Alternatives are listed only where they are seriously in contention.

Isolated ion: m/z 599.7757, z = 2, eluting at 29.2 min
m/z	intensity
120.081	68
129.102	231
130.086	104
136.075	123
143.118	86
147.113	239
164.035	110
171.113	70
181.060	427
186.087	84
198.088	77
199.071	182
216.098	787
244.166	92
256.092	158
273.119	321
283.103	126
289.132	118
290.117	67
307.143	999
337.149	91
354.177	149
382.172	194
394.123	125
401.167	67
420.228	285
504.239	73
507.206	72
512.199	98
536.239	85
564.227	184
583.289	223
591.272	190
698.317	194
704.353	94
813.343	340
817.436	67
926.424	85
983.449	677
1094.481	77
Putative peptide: SQGLDDYIC[Carbamidomethyl]K
How sure: very high
Other contenders: nothing close
Modified residues: carbamidomethylation on C9
Theoretical neutral mass: 1197.5336 Da
Mass error: +2.7 ppm
Matched intensity: 74%
Interpreted peaks: 129.102 y1-H2O, 130.086 y1-NH3, 136.075 imm Y, 143.118 internal GL-CO, 147.113 y1, 171.113 internal GL, 186.087 internal QG, 198.088 b2-H2O, 199.071 b2-NH3, 216.098 b2, 256.092 b3-NH3, 273.119 b3, 289.132 y2-H2O, 290.117 y2-NH3, 307.143 y2, 394.123 internal DDY, 401.167 internal GLDD, 420.228 y3, 507.206 internal LDDY, 583.289 y4, 698.317 y5, 813.343 y6, 926.424 y7, 983.449 y8, 1094.481 y9-NH3

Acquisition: The proteins had been digested by trypsin. Setup: Q Exactive, HCD.